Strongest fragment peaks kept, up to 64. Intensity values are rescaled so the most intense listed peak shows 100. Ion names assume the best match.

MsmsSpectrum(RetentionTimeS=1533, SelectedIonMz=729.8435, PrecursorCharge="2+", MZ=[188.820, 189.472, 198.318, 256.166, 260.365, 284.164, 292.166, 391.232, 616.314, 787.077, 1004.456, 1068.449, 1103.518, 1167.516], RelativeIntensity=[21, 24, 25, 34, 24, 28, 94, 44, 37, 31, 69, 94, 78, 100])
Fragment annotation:
  1167.52 y(11)
  1068.45 y(10)
  292.17 b(2)
  1103.52 y(11)-CH4SO
  1004.46 y(10)-CH4SO
  391.23 b(3)
Proposed peptide: YKVGDSAEESM(ox)VK (60%)

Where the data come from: This one is from Chlorobaculum tepidum TLS. Conditions of this sample: material: extracellular sulfur globules; time: 20 hours post incubation. Digestion protease: trypsin. Peptide fragmentation: HCD.